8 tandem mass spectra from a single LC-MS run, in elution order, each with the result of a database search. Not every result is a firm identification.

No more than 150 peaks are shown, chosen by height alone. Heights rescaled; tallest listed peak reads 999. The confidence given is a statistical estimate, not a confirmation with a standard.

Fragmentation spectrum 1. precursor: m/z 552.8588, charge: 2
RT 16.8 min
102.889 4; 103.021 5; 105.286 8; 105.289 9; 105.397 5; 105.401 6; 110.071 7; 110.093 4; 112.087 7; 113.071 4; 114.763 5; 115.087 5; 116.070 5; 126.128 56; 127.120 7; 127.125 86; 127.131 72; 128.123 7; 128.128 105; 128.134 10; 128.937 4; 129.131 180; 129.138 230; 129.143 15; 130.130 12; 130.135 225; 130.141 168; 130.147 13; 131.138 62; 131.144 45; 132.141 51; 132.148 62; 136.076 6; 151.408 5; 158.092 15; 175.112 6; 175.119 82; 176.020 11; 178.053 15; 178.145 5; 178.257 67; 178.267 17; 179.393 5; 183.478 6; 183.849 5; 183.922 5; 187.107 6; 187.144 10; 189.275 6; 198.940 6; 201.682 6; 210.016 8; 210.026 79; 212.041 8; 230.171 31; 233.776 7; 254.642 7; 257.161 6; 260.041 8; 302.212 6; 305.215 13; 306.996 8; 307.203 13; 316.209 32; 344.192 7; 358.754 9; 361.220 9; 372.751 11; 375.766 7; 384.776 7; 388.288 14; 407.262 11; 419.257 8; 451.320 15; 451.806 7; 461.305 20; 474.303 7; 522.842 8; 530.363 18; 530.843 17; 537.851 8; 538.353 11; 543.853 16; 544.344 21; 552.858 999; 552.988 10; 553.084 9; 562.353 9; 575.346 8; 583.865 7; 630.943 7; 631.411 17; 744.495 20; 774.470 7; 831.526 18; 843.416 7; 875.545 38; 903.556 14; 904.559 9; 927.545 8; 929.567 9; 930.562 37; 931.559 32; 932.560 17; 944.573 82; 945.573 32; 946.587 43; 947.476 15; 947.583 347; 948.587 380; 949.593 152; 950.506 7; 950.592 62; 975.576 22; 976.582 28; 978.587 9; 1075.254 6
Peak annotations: y1 (175.119), y3 (361.220), y4 (474.303), y5 (575.346), b2 (530.363), b3 (631.411), b4 (744.495), b4²⁺ (372.751), b5 (831.526), y1-NH3 (158.092), y2-NH3 (257.161), y3-NH3 (344.192), b5-H2O²⁺ (407.262), p-H2O²⁺ (543.853), p-NH3²⁺ (544.344), p²⁺ (552.858), imm(R-NH3) (112.087), cleaved tag (305.215), tag reporter (126.128), tag reporter (127.120), tag reporter (127.125), tag reporter (127.131), tag reporter (128.123), tag reporter (128.128), tag reporter (128.134), tag reporter (129.131), tag reporter (129.138), tag reporter (129.143), tag reporter (130.130), tag reporter (130.135), tag reporter (130.141), tag reporter (130.147), tag reporter (131.138), tag reporter (131.144), tag reporter (132.141), tag reporter (132.148)
Assignment: PK[TMTpro]TISVR (fair)

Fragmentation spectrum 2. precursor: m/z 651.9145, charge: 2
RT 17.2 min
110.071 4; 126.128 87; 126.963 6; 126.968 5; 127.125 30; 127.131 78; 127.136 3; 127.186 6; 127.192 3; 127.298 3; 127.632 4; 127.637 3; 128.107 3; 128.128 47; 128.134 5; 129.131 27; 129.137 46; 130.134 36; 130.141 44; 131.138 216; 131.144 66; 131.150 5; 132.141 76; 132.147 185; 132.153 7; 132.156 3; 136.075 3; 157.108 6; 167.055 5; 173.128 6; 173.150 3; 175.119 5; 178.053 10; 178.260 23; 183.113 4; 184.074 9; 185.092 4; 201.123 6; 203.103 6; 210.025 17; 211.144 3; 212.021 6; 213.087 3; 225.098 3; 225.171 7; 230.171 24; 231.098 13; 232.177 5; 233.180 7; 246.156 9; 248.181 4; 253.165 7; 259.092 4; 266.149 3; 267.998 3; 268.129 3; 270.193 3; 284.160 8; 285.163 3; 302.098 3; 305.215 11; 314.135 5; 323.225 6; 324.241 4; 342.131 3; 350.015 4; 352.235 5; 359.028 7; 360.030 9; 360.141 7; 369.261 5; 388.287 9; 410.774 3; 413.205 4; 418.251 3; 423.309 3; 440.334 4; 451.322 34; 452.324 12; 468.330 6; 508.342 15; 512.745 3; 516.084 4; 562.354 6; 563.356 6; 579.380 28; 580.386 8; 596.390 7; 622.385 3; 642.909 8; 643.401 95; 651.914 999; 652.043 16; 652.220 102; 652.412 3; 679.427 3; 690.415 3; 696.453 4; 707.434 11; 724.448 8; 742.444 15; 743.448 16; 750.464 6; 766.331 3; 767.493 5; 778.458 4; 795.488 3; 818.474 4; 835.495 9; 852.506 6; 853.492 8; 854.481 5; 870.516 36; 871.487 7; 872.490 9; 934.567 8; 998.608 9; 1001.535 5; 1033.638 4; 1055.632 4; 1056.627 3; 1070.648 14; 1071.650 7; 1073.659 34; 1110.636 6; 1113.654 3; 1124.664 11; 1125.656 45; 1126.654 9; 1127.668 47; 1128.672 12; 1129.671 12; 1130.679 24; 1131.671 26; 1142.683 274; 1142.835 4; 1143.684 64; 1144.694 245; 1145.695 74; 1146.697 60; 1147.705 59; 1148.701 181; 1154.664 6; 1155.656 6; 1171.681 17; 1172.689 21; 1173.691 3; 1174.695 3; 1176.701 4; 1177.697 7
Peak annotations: y1 (451.322), y2 (508.342), y3 (579.380), y4 (707.434), y5 (835.495), y5²⁺ (418.251), y6 (934.567), y7 (1033.638), b2 (270.193), b3 (369.261), b4 (468.330), b5 (596.390), b6 (724.448), b7 (795.488), b8 (852.506), y3-NH3 (562.354), y4-NH3 (690.415), y5-NH3 (818.474), b2-NH3 (253.165), b3-NH3 (352.235), b7-NH3 (778.458), a4 (440.334), a6 (696.453), a7 (767.493), p-H2O²⁺ (642.909), p-NH3²⁺ (643.401), p²⁺ (651.914), cleaved tag (305.215), tag reporter (126.128), tag reporter (127.125), tag reporter (127.131), tag reporter (127.136), tag reporter (128.128), tag reporter (128.134), tag reporter (129.131), tag reporter (129.137), tag reporter (130.134), tag reporter (130.141), tag reporter (131.138), tag reporter (131.144), tag reporter (131.150), tag reporter (132.141), tag reporter (132.147), tag reporter (132.153), y1+i (452.324), y3+i (580.386), p²⁺+i (652.412)
Assignment: RLVVQQAGK[TMTpro] (good)

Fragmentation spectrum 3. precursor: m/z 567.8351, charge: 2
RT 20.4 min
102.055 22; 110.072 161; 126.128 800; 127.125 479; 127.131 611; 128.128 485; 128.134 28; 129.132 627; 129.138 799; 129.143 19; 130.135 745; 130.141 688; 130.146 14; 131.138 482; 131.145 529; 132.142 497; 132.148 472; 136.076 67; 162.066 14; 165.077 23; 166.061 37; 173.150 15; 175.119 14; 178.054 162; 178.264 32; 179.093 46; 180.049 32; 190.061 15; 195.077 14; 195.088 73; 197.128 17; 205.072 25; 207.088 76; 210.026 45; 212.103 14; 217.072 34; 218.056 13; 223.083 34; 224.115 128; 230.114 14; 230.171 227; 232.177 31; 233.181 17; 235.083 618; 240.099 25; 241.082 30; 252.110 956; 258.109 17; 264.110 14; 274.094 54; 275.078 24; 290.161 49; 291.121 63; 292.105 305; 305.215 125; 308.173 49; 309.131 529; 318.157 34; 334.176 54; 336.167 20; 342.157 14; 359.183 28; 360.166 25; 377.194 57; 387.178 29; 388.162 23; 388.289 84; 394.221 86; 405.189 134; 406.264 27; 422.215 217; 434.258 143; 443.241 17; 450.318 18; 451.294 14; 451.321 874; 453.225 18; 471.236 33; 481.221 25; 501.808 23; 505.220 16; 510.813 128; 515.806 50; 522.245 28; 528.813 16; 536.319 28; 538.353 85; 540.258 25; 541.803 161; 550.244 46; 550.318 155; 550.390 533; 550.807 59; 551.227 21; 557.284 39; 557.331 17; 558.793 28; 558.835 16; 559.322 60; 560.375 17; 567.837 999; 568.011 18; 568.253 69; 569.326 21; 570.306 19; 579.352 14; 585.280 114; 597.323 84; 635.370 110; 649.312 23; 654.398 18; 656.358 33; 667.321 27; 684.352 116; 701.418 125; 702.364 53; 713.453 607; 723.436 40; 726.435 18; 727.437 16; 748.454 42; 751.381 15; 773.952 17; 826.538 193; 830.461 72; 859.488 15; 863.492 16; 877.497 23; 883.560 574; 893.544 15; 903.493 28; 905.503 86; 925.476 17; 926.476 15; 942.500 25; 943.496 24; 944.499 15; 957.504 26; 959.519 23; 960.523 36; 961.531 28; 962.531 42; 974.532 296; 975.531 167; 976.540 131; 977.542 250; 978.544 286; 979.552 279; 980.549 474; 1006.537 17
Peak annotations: y1 (451.321), y2 (550.390), y3 (713.453), y4 (826.538), y5 (883.560), y6²⁺ (510.813), b2 (252.110), b3 (309.131), b4 (422.215), b5 (585.280), b6 (684.352), b2-NH3 (235.083), b3-H2O (291.121), b3-NH3 (292.105), b4-NH3 (405.189), b6-NH3 (667.321), a2 (224.115), a4 (394.221), a5 (557.284), a6 (656.358), p-H2O²⁺ (558.835), p-NH3²⁺ (559.322), p²⁺ (567.837), int(HG) (195.088), int(HGL) (308.173), int(GLY) (334.176), int(HGLY) (471.236), imm(H) (110.072), imm(Y) (136.076), cleaved tag (305.215), tag reporter (126.128), tag reporter (127.125), tag reporter (127.131), tag reporter (128.128), tag reporter (128.134), tag reporter (129.132), tag reporter (129.138), tag reporter (129.143), tag reporter (130.135), tag reporter (130.141), tag reporter (130.146), tag reporter (131.138), tag reporter (131.145), tag reporter (132.142), tag reporter (132.148)
Assignment: NHGLYVK[TMTpro] (firm)

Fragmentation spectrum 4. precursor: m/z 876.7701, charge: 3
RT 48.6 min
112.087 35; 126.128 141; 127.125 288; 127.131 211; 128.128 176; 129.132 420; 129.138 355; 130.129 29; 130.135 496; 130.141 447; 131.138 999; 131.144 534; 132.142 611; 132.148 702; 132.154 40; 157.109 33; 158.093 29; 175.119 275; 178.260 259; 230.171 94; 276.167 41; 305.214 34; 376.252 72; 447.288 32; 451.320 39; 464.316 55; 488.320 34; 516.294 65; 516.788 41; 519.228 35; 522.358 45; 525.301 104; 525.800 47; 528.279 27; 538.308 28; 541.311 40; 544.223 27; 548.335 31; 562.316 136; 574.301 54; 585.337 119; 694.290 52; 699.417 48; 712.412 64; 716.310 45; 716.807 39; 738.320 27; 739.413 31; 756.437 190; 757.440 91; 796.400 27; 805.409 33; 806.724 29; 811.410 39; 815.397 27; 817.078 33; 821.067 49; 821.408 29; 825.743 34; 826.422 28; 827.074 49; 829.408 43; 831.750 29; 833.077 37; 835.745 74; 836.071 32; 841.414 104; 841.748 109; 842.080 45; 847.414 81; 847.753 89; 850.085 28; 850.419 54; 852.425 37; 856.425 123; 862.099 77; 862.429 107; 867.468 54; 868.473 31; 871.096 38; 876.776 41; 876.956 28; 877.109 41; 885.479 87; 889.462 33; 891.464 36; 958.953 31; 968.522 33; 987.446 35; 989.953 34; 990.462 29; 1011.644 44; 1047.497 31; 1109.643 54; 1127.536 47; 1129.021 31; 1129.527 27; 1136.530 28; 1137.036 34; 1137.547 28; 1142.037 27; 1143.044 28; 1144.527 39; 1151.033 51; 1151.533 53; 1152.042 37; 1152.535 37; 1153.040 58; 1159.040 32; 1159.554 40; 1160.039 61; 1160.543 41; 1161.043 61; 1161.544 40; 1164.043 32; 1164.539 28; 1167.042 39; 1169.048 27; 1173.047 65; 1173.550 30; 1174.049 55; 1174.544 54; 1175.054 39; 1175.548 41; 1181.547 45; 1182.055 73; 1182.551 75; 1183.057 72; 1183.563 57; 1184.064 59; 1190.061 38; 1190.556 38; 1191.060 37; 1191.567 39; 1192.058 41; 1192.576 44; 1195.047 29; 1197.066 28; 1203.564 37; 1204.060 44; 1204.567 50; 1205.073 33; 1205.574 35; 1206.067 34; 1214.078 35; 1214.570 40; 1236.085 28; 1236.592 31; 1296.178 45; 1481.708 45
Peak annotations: y1 (175.119), y2 (276.167), y4 (488.320), y6 (699.417), y7 (756.437), y8 (885.479), y13 (1481.708), b1 (376.252), b2 (447.288), b3 (562.316), b5²⁺ (574.301), b15²⁺ (1127.536), y1-H2O (157.109), y1-NH3 (158.093), y5-NH3 (585.337), y7-NH3 (739.413), y8-H2O (867.468), y9-H2O (968.522), y10-H2O²⁺ (528.279), int(PNLVT) (525.301), imm(R-NH3) (112.087), cleaved tag (305.214), tag reporter (126.128), tag reporter (127.125), tag reporter (127.131), tag reporter (128.128), tag reporter (129.132), tag reporter (129.138), tag reporter (130.129), tag reporter (130.135), tag reporter (130.141), tag reporter (131.138), tag reporter (131.144), tag reporter (132.142), tag reporter (132.148), tag reporter (132.154), y7+i (757.440), y8-H2O+i (868.473)
Assignment: [TMTpro]-AADK[TMTpro]DTC[Carbamidomethyl]FSTEGPNLVTR plus a calcium ion in place of two protons (+37.947 Da), site not determined (good)

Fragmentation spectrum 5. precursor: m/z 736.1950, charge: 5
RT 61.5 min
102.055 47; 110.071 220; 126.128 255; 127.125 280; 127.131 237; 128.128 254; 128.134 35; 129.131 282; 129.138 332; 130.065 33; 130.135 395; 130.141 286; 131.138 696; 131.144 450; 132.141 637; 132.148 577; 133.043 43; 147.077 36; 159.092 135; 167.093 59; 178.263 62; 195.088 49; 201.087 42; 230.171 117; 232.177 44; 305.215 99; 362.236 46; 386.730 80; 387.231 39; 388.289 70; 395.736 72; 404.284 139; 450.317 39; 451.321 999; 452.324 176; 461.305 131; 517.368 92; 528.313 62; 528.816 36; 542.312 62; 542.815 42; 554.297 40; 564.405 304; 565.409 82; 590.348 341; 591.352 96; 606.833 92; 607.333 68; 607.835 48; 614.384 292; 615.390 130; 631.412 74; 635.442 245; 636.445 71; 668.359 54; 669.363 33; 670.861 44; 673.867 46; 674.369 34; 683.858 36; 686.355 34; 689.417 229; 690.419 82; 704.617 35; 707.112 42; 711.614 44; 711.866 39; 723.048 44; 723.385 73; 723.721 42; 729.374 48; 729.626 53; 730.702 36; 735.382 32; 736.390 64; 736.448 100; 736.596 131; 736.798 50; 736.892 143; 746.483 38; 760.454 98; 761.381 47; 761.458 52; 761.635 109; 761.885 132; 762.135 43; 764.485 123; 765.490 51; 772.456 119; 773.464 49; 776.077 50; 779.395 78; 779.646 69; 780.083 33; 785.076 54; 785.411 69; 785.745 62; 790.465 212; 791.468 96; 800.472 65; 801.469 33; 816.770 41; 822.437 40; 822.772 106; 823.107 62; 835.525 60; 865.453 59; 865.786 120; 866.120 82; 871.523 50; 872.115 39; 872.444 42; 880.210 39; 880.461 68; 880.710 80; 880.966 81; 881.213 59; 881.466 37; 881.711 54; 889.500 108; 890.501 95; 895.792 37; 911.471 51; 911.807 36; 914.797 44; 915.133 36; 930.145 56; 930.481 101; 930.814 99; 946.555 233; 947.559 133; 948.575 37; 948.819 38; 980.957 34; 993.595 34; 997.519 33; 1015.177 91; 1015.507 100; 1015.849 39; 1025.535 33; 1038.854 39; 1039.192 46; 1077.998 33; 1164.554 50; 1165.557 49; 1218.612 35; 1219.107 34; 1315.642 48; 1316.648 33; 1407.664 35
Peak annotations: y1 (451.321), y2 (564.405), y3 (635.442), y4 (764.485), y5 (835.525), y7 (993.595), y17³⁺ (822.437), y18³⁺ (865.453), y20³⁺ (930.145), b1 (362.236), b2 (461.305), b3 (590.348), b4 (689.417), b5 (790.465), b7 (946.555), b8²⁺ (542.312), b9²⁺ (606.833), b10²⁺ (670.861), b15³⁺ (723.048), b16³⁺ (785.076), b5-H2O (772.456), b6-H2O (871.523), int(GH-CO) (167.093), int(GH) (195.088), int(AE) (201.087), int(GK[TMTpro]WP) (773.464), imm(E) (102.055), imm(H) (110.071), imm(W) (159.092), cleaved tag (305.215), tag reporter (126.128), tag reporter (127.125), tag reporter (127.131), tag reporter (128.128), tag reporter (128.134), tag reporter (129.131), tag reporter (129.138), tag reporter (130.135), tag reporter (130.141), tag reporter (131.138), tag reporter (131.144), tag reporter (132.141), tag reporter (132.148), y1+i (452.324), b8²⁺+i (542.815), y2+i (565.409), b3+i (591.352), b9²⁺+i (607.333), b9²⁺+2i (607.835), y3+i (636.445), b4+i (690.419), b15³⁺+i (723.385), b15³⁺+2i (723.721), y4+i (765.490), b16³⁺+i (785.411), b16³⁺+2i (785.745), b5+i (791.468), y17³⁺+i (822.772), y17³⁺+2i (823.107), y18³⁺+i (865.786), y18³⁺+2i (866.120), y20³⁺+i (930.481), y20³⁺+2i (930.814), b7+i (947.559)
Assignment: [TMTpro]-GVEVTVGHEQEEGGK[TMTpro]WPYAGTAEAIK[TMTpro] + a sodium ion in place of a proton (+21.982 Da) (site open) (good)

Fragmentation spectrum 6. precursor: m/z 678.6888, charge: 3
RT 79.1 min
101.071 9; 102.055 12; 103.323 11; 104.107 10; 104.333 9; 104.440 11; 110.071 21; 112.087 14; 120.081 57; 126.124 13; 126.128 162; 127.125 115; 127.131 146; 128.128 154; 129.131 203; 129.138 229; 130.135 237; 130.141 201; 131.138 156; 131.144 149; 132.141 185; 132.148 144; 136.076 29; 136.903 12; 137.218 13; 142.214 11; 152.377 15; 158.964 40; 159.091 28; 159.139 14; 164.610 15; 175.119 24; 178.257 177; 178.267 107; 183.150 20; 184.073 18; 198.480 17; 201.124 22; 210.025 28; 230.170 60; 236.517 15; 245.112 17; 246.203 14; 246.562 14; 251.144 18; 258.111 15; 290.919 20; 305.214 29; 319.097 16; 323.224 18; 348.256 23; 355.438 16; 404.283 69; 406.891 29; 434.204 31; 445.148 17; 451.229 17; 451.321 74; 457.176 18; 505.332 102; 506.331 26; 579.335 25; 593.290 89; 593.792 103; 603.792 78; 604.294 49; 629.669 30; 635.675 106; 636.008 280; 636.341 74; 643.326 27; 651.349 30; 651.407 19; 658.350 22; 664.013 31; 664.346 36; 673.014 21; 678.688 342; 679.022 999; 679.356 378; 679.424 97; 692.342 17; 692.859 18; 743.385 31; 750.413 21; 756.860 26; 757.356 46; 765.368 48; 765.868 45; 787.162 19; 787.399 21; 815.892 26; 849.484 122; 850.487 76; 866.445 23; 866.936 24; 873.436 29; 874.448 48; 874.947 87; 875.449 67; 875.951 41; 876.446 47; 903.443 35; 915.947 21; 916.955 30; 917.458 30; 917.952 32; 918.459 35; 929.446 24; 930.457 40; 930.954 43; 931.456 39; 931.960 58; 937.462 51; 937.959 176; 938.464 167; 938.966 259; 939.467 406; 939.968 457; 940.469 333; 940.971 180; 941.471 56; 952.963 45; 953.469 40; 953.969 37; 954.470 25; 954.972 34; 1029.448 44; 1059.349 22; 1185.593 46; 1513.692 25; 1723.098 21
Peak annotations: y3 (451.229), y5 (651.349), y6 (750.413), y7 (849.484), y10²⁺ (603.792), y13²⁺ (765.368), y14²⁺ (815.892), b1 (404.283), b2 (505.332), y3-NH3 (434.204), y13-NH3²⁺ (756.860), p-NH3³⁺ (673.014), p³⁺ (678.688), imm(E) (102.055), imm(R-NH3) (112.087), imm(F) (120.081), imm(Y) (136.076), cleaved tag (305.214), tag reporter (126.124), tag reporter (126.128), tag reporter (127.125), tag reporter (127.131), tag reporter (128.128), tag reporter (129.131), tag reporter (129.138), tag reporter (130.135), tag reporter (130.141), tag reporter (131.138), tag reporter (131.144), tag reporter (132.141), tag reporter (132.148), b2+i (506.331), y10²⁺+i (604.294), y13-NH3²⁺+i (757.356), y13²⁺+i (765.868), y7+i (850.487)
Assignment: [TMTpro]-VTPPEGYDVVTVFRE, carrying a sodium ion in place of a proton (+21.982 Da) at an undetermined site (good)

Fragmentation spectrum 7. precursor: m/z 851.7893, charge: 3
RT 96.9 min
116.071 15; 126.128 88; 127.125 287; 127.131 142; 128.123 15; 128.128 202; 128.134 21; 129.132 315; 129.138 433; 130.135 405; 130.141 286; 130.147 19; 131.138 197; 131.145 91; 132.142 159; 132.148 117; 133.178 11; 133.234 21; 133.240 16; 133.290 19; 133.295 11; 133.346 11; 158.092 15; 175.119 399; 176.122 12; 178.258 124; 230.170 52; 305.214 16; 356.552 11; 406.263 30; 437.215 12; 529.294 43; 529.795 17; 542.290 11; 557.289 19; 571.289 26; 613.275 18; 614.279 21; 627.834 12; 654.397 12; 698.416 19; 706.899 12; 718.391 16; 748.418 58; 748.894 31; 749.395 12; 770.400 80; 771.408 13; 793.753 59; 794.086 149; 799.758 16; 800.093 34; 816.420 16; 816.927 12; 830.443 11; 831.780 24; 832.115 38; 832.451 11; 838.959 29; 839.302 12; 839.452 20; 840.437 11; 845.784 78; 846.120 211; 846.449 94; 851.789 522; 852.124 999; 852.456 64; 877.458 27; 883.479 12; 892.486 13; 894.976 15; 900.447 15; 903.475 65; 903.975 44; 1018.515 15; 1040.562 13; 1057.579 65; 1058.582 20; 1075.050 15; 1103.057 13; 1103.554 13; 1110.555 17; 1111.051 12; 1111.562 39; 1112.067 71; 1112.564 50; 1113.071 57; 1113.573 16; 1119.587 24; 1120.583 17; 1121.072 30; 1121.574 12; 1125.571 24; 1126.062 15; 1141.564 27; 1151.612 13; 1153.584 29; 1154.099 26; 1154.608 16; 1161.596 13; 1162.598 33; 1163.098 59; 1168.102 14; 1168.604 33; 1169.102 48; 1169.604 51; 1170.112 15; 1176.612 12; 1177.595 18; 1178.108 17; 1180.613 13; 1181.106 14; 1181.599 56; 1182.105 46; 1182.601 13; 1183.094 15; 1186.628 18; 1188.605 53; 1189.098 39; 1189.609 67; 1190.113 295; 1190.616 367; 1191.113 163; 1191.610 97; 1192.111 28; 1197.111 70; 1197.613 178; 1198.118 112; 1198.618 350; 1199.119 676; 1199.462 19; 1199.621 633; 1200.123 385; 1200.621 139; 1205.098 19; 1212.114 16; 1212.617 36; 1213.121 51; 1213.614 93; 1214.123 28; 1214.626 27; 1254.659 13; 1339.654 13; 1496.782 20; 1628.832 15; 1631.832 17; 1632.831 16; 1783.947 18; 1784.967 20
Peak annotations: y1 (175.119), y3 (437.215), y6 (1057.579), y6²⁺ (529.294), y7 (1186.628), y9²⁺ (706.899), y11²⁺ (838.959), y12²⁺ (903.475), b1 (406.263), b4 (748.418), b5 (877.458), b7 (1141.564), b8 (1254.659), b10 (1496.782), y1-NH3 (158.092), y6-NH3 (1040.562), y7-H2O (1168.604), y11-NH3²⁺ (830.443), a7 (1113.573), p-H2O³⁺ (845.784), p-NH3³⁺ (846.120), p³⁺ (851.789), cleaved tag (305.214), tag reporter (126.128), tag reporter (127.125), tag reporter (127.131), tag reporter (128.123), tag reporter (128.128), tag reporter (128.134), tag reporter (129.132), tag reporter (129.138), tag reporter (130.135), tag reporter (130.141), tag reporter (130.147), tag reporter (131.138), tag reporter (131.145), tag reporter (132.142), tag reporter (132.148), y1+i (176.122), y6²⁺+i (529.795), p-NH3³⁺+i (846.449), p³⁺+i (852.124), p³⁺+2i (852.456), y12²⁺+i (903.975), y6+i (1058.582)
Assignment: [TMTpro]-TLNDELEIIEGMK[TMTpro]FDR and a sodium ion in place of a proton (+21.982 Da), position not fixed by the fragments (good)

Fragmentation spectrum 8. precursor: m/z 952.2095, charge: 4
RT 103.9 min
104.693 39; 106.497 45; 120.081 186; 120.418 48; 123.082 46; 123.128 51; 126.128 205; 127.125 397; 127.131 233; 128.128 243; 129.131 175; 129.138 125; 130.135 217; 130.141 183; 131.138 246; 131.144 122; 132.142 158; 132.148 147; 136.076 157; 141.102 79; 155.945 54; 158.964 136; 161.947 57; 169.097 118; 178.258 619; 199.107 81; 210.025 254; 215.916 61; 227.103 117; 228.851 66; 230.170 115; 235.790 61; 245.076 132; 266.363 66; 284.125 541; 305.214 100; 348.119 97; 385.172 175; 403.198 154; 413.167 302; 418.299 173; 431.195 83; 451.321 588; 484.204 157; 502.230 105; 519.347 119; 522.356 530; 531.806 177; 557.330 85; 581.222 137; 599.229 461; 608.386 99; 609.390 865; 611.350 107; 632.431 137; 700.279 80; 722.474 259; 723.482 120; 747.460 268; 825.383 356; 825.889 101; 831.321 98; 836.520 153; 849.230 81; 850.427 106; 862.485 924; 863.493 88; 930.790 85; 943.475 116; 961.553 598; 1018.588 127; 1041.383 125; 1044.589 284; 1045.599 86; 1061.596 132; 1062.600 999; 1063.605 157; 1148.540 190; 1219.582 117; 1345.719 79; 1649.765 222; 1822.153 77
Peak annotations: none
Assignment: not identified

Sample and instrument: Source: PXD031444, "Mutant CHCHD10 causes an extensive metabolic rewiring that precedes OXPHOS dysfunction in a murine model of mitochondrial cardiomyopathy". Species of origin: Mus musculus. Recorded for this sample: material: heart. Digestion protease: trypsin. Precursors were fragmented using HCD; instrument: Orbitrap Fusion Lumos.